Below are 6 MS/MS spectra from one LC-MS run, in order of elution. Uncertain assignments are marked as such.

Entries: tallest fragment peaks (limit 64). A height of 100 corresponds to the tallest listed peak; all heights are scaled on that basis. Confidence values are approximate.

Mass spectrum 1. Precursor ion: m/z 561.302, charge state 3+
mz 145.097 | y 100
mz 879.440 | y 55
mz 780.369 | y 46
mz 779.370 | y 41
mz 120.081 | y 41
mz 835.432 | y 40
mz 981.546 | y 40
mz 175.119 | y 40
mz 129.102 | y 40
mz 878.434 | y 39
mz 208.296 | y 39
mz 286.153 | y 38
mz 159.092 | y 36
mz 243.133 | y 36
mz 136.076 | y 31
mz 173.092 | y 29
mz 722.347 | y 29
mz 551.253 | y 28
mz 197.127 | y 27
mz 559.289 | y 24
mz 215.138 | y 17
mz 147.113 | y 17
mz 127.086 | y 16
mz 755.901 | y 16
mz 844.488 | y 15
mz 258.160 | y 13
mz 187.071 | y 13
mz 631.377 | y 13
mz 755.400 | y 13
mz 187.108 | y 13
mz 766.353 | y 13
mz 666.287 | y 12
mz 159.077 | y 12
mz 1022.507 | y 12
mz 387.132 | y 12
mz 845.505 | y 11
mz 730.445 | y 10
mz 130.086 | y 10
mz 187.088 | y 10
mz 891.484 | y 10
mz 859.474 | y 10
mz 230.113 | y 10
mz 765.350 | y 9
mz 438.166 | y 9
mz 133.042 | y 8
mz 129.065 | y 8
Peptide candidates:
#1 TAGEITQHNVTELLR, probability 99%
Modified residues: none | Monoisotopic mass: 1680.8795 Da | Backbone bonds with an ion: 7 of 14 | Protein: Dynein axonemal assembly factor 3 (DNAAF3, Q8N9W5) | Position in protein: 305-319 | Residues the ladder does not order: T1-A2, E4-Q7, T11-L14
Fragment annotation: 175.12 y1 +R, 631.38 y5, 730.45 y6 +V, 844.49 y7 +N, 981.55 y8 +H, 755.40 y13 2+, 173.09 b2 +TA, 230.11 b3 +G, 145.10 a2, 755.90 y13 2+ iso1

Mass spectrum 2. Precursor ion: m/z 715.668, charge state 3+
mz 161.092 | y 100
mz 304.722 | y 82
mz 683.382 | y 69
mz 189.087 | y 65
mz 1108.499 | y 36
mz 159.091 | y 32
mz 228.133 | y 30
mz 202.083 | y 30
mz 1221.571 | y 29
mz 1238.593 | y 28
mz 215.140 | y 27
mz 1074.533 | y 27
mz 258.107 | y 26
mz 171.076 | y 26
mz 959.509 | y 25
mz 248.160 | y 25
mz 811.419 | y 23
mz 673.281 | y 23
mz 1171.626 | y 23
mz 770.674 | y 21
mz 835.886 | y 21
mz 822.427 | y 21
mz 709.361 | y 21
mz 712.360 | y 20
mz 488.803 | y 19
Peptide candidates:
#1 TSSNSGFNLYDHLSNM(+15.99)LTK, probability 90%
Modified residues: oxidation on M16 | Monoisotopic mass: 2143.9844 Da | Backbone bonds with an ion: 6 of 18 | Protein: Radial spoke head protein 4 homolog A (RSPH4A, Q5TD94) | Position in protein: 221-239 | Residues the ladder does not order: T1-S2, S3-Y10, S14-L17, T18-K19
Fragment annotation: 248.16 y2 +TK, 709.36 y6, 822.43 y7 +L, 959.51 y8 +H, 1074.53 y9 +D, 189.09 b2 +TS, 171.08 b2-H2O, 258.11 b3-H2O, 161.09 a2

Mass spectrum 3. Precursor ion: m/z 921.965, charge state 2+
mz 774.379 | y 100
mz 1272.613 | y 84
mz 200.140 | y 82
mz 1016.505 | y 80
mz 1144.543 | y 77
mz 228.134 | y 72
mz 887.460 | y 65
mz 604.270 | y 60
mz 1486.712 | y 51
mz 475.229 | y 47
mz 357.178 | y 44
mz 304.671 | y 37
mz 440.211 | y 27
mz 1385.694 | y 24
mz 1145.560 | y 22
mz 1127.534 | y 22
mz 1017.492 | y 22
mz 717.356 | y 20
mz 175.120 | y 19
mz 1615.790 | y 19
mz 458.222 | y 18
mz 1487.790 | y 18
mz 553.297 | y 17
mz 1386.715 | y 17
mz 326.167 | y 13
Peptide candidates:
#1 NLETLQQELGIEGENR, probability 99%
Modified residues: none | Monoisotopic mass: 1841.9119 Da | Backbone bonds with an ion: 12 of 15 | Protein: Mitochondrial inner membrane m-AAA protease component AFG3L2 (AFG3L2, Q9Y4W6) | Position in protein: 225-240 | Residues the ladder does not order: N1-L2, G13-N15
Fragment annotation: 175.12 y1 +R, 475.23 y4 +GEN, 604.27 y5 +E, 717.36 y6 +I, 774.38 y7 +G, 887.46 y8 +L, 1016.51 y9 +E, 1144.54 y10 +Q, 1272.61 y11 +Q, 1385.69 y12 +L, 1615.79 y14 +ET, 228.13 b2 +NL, 357.18 b3 +E, 458.22 b4 +T, 1127.53 y10-NH3, 440.21 b4-H2O, 553.30 b5-H2O, 200.14 a2

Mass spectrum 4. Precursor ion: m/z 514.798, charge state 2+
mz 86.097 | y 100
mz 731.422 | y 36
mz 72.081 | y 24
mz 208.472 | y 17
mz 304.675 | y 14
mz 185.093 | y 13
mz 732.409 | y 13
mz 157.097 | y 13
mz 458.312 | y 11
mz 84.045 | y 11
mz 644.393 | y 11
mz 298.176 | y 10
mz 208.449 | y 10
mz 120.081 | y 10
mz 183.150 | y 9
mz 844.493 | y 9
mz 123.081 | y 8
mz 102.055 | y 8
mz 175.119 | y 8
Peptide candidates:
#1 SPLSWGLLR, probability 99%
Modified residues: none | Monoisotopic mass: 1027.5815 Da | Backbone bonds with an ion: 5 of 8 | Protein: Alpha-L-iduronidase (IDUA, P35475) | Position in protein: 231-239 | Residues the ladder does not order: S1-P2, G6-L8
Fragment annotation: 175.12 y1 +R, 458.31 y4 +GLL, 644.39 y5 +W, 731.42 y6 +S, 844.49 y7 +L, 185.09 b2 +SP, 298.18 b3 +L, 157.10 a2, 86.10 imm. L/I

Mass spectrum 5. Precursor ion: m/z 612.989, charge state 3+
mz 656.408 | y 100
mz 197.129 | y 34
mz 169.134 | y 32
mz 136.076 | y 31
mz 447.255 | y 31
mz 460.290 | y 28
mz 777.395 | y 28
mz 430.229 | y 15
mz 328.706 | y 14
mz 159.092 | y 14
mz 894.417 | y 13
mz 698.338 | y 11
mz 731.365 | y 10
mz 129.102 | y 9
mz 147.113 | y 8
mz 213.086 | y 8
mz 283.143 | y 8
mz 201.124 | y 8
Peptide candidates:
#1 LSFEQGGSEFVPVVVSR, probability 60%
Fragment annotation: 460.29 y4, 656.41 y6 +PV, 328.71 y6 2+, 201.12 b2 +LS

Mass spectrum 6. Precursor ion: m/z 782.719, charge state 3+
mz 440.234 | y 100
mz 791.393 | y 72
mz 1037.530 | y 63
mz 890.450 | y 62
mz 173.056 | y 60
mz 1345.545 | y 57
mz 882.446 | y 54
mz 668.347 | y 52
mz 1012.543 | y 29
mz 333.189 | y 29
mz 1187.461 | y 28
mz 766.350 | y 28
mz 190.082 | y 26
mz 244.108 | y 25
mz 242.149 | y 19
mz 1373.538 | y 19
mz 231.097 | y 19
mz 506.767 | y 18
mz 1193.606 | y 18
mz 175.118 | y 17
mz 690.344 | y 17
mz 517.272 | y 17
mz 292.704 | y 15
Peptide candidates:
#1 EEPTPQAVATEGVFVTELDGTR, probability 90%
Modified residues: none | Monoisotopic mass: 2345.1387 Da | Backbone bonds with an ion: 5 of 21 | Protein: Dynein axonemal assembly factor 1 (DNAAF1, Q8NEP3) | Position in protein: 509-530 | Residues the ladder does not order: E1-V13, F14-V15, E17-D19, G20-T21
Fragment annotation: 175.12 y1 +R, 333.19 y3 +GT, 690.34 y6 +ELD, 791.39 y7 +T, 1037.53 y9 +FV, 231.10 a2, 242.15 internal AVA

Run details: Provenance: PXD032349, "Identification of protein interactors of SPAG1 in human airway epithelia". The sample derives from Homo sapiens. The study seeks the protein interaction partners of the dynein axonemal assembly factor SPAG1 in human airway epithelia, to understand its role in assembling ciliary dynein arms and in primary ciliary dyskinesia. SPAG1 was immunoprecipitated and the co-purified proteins were identified by LC-MS/MS in three separate acquisition batches. Proteins were proteolysed with trypsin. Instrument and fragmentation method: Q Exactive HF, HCD.